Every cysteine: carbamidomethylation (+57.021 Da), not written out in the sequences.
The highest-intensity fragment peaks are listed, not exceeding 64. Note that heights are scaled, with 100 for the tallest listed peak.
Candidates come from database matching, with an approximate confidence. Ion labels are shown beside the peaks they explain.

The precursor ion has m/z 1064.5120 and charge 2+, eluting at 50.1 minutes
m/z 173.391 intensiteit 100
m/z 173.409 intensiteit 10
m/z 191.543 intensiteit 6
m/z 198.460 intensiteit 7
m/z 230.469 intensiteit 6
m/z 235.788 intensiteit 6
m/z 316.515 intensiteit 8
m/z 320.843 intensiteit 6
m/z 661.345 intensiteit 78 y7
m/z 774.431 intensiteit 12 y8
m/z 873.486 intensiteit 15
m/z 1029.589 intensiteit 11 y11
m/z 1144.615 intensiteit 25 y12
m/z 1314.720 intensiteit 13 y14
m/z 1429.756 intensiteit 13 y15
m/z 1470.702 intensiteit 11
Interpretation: MADSFFDGIDGVVIPGGFGAR (highly likely)
Modifications: none
Chemical formula: C96H142N24O29S
Backbone bonds with an ion: 6 of 20
Source protein: CTP synthase (pyrG, A0A0D8FXI0)
Position in protein: 338-358
Species: Ferrimicrobium acidiphilum
Neutral mass: 2127.009 Da
Specificity: one end was not made by the enzyme

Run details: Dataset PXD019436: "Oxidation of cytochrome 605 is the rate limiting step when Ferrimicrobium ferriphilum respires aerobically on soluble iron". The sample under study is from Ferrimicrobium acidiphilum DSM 19497. Sample details: run type: fraction series; strain: DSM 19497; material: cells; fraction: basic reverse phase fraction 02. For digestion, trypsin was used. Recorded with HCD fragmentation (instrument: Orbitrap Fusion).